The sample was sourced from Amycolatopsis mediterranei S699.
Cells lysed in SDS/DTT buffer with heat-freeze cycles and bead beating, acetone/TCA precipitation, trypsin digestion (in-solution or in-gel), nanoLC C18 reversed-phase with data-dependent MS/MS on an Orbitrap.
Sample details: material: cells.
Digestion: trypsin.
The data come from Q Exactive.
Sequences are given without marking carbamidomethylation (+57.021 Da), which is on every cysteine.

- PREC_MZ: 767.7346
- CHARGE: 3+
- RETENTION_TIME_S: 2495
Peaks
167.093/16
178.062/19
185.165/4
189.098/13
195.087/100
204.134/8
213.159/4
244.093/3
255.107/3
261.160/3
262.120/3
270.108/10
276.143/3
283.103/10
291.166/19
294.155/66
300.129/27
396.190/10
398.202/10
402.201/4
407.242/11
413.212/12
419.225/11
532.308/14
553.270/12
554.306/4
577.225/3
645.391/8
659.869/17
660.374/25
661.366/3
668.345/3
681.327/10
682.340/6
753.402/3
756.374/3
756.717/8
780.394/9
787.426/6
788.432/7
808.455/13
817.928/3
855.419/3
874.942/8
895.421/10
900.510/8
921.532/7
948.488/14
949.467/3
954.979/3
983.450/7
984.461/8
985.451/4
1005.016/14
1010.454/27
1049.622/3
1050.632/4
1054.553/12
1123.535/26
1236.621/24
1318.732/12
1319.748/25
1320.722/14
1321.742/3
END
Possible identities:
#1 GHVIFNEGEPGDKLYIIQSGK (prob. 99%)
Molecular formula: C104H161N27O32
Error: +0.8 ppm
Bond coverage: 14 of 20
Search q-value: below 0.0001
From protein: CRP-like cAMP-activated global transcriptional regulator (RAM_45315, A0A9R0P7B9)
Organism: Amycolatopsis mediterranei
Observed mass: 2300.182 Da
What each peak is: [(167.09, "a(2)"), (185.17, "internal-VI-CO"), (195.09, "b(2)"), (204.13, "y(2)"), (213.16, "internal-VI"), (244.09, "internal-NE"), (261.16, "internal-IF"), (262.12, "internal-FN"), (270.11, "internal-PGD"), (276.14, "b(3)-H2O"), (291.17, "y(3)"), (294.16, "b(3)"), (398.20, "internal-PGDK"), (402.20, "y(4)-NH3"), (407.24, "b(4)"), (419.23, "y(4)"), (532.31, "y(5)"), (554.31, "b(5)"), (645.39, "y(6)"), (659.87, "y(12)(2+)"), (660.37, "y(12)(2+) M+1"), (668.35, "b(6)"), (808.46, "y(7)"), (921.53, "y(8)"), (983.45, "b(9)"), (984.46, "b(9) M+1"), (1049.62, "y(9)"), (1050.63, "y(9) M+1"), (1318.73, "y(12)")]